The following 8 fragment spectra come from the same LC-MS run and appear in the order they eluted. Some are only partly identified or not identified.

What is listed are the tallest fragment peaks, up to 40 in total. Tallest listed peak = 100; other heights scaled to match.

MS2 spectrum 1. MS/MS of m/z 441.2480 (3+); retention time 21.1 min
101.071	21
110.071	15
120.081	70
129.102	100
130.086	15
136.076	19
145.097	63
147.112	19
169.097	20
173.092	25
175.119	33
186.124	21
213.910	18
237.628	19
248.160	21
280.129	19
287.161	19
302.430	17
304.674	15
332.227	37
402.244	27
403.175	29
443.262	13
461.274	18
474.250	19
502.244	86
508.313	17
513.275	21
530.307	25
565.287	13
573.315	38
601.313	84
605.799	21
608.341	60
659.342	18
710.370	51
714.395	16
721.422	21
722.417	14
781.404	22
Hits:
#1 MRDVVLFEK[Carbamidomethyl]K (75%)
#2 something unlisted (25%)
Explained peaks:
F immonium	120.081
y1-H2O	129.102
y1-NH3	130.086
y1	147.112
y4^2	304.674
y2	332.227
b3	403.175
y3-H2O	443.262
y3	461.274
a4	474.250
b4	502.244
a5	573.315
b5	601.313
y4	608.341
b6	714.395
y5	721.422

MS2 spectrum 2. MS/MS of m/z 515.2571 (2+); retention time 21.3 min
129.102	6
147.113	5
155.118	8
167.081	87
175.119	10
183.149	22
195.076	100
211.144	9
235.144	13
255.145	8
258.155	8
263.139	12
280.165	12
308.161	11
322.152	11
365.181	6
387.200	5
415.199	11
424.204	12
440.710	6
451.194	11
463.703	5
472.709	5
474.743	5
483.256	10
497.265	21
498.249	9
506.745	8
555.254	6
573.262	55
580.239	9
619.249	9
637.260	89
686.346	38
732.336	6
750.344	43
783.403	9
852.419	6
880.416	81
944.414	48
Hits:
#1 LS[Dehydrated]PLGEEM[Oxidation]R (85%)
#2 something unlisted (15%)
Explained peaks:
a2	155.118
y1	175.119
y2-CH4SO	258.155
b3	280.165
y2	322.152
y3-CH4SO	387.200
y7-H2O^2	415.199
y7^2	424.204
y3	451.194
parent-CH4SO^2	483.256
parent-NH3^2	506.745
y5-CH4SO	573.262
y4	580.239
y5-H2O	619.249
y5	637.260
y6-CH4SO	686.346
y6-H2O	732.336
y6	750.344
y7-CH4SO	783.403
y8-CH4SO	852.419

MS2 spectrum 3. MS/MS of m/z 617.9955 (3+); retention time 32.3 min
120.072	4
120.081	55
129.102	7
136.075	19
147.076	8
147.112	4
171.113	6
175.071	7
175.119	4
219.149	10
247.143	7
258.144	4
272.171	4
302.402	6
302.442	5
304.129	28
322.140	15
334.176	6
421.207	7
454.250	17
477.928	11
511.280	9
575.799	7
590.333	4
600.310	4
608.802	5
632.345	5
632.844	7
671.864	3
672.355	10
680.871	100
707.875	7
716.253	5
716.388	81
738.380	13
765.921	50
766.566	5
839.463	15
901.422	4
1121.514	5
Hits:
#1 SSFVAPLEK[Carbamidomethyl]SYGTRPR (65%)
#2 something unlisted (35%)
Explained peaks:
F immonium	120.081
Y immonium	136.075
a2	147.076
internal-VA	171.113
b2	175.071
y1	175.119
internal-FV-CO	219.149
internal-FV	247.143
y2	272.171
b3-H2O	304.129
b3	322.140
internal-SFV	334.176
b4	421.207
y8^2	511.280
y9^2	575.799
y10^2	632.345
y10^2 13C	632.844
y11-H2O^2	671.864
y11-NH3^2	672.355
y11^2	680.871
y12-NH3^2	707.875
y12^2	716.388
y13^2	765.921
y14^2	839.463

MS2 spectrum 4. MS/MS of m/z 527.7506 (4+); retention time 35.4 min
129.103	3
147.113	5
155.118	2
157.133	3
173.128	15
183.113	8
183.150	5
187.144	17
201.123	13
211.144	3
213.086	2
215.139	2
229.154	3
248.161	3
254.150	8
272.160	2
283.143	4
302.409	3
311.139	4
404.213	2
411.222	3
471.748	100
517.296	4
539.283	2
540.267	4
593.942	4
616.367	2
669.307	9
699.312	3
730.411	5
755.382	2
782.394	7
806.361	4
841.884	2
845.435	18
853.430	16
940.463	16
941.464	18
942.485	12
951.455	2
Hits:
#1 TINPAVDHC[Carbamidomethyl]C[Carbamidomethyl]K[Carbamidomethyl]TNFAFR (25%)
#2 TINPAVDH[Carbamidomethyl]C[Carbamidomethyl]C[Carbamidomethyl]KTNFAFR (15%)
#3 something unlisted (60%)
Explained peaks, taking the likeliest candidate:
a2	187.144
b2	215.139
y14^3	593.942
y10^2	699.312
y6	755.382
y12^2	806.361
y13^2	841.884

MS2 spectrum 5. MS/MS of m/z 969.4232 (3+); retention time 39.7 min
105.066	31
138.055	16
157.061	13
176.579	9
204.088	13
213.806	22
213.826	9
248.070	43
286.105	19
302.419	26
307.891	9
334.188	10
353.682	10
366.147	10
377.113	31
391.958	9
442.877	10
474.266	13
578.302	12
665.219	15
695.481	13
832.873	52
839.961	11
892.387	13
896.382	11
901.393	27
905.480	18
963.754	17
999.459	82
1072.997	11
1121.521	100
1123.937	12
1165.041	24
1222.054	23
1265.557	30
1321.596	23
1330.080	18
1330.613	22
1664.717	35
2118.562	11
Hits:
#1 SC[Carbamidomethyl]ESNSPFPVHPGTAEC[Carbamidomethyl]C[Carbamidomethyl]TK[Carbamidomethyl]EGLER (30%)
#2 something unlisted (70%)
Explained peaks:
b2	248.070
internal-PVH	334.188
b3	377.113
y4	474.266
b6	665.219
y14^2	832.873
y15-H2O^2	892.387
y15^2	901.393
parent-NH3^3	963.754
y17^2	999.459
y18^2	1072.997
y19^2	1121.521
y20^2	1165.041
y21^2	1222.054
y22^2	1265.557
y23-NH3^2	1321.596
y23^2	1330.080
y14	1664.717

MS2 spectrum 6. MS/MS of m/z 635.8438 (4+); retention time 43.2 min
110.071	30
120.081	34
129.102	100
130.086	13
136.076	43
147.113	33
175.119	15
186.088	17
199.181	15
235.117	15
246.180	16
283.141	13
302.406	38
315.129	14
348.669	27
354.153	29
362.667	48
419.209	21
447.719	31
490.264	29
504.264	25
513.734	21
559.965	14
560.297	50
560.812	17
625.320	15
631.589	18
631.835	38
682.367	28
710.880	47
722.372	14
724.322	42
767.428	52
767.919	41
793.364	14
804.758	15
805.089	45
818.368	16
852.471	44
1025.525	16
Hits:
#1 KAEEEHLGILGPQLHADVGDK[Carbamidomethyl]VK (20%)
#2 KAEEEHLGILGPQLH[Carbamidomethyl]ADVGDKVK (15%)
#3 something unlisted (65%)
Explained peaks, taking the likeliest candidate:
H immonium	110.071
y1-H2O	129.102
y1-NH3	130.086
y1	147.113
y2	246.180
internal-GPQ	283.141
b6-NH3^2	354.153
b6^2	362.667
b7^2	419.209
b8^2	447.719
b9^2	504.264
b10^2	560.812
y11-NH3^2	625.320
parent-NH3^4	631.589
parent-NH3^4 13C	631.835
y12^2	682.367
y13^2	710.880
b6	724.322
y14^2	767.428
y22^3	804.758
y16^2	852.471
y9	1025.525

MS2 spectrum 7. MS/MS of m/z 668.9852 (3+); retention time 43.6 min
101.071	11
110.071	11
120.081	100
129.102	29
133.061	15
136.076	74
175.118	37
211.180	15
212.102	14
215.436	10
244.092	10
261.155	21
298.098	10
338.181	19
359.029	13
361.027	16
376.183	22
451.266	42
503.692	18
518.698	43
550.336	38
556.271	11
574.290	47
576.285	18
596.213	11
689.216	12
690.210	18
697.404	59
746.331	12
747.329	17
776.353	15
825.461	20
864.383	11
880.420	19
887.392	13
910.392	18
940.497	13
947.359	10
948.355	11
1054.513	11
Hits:
#1 KYNSQN[Deamidated]QSNN[Deamidated]QFVLYR (40%)
#2 KYN[Deamidated]SQNQSNN[Deamidated]QFVLYR (35%)
#3 KYNSQNQ[Deamidated]SNN[Deamidated]QFVLYR (10%)
#4 KYNSQ[Deamidated]NQSNN[Deamidated]QFVLYR (5%)
#5 something unlisted (10%)
Explained peaks, taking the likeliest candidate:
Q immonium	101.071
F immonium	120.081
Y immonium	136.076
y1	175.118
internal-QN[Deamidated]	244.092
y2	338.181
y3	451.266
y4	550.336
y5	697.404
y6	825.461
b7	864.383
y7	940.497

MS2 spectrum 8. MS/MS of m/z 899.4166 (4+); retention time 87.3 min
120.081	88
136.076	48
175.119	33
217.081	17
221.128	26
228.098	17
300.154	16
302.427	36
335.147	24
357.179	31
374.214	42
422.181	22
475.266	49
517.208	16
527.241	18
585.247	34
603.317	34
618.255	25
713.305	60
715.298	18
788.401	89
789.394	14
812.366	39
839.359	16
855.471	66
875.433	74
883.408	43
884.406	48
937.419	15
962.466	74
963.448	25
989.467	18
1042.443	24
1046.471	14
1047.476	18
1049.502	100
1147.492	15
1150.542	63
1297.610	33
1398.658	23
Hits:
#1 ADIGC[Carbamidomethyl]TPGSGK[Carbamidomethyl]DYAGVFSDAGLTFTSSSGQQTAQR (50%)
#2 something unlisted (50%)
Explained peaks:
F immonium	120.081
Y immonium	136.076
y1	175.119
b3	300.154
b4	357.179
y3	374.214
y4	475.266
b5	517.208
y5	603.317
b6	618.255
b7	715.298
y7	788.401
y8	875.433
y9	962.466
b21^2	1042.443
y10	1049.502
y11	1150.542
y12	1297.610
y13	1398.658

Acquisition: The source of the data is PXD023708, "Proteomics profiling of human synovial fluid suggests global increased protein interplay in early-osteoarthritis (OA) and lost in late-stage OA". The sample derives from Homo sapiens. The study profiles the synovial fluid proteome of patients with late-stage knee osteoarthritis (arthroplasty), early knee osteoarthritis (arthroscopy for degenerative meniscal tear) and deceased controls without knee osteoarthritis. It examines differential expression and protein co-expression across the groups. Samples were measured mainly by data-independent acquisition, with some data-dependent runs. The sample: material: synovial fluid; clinical group: knee osteoarthritis. Digestion enzyme: trypsin. Instrument = Q Exactive HF-X; fragmentation = HCD.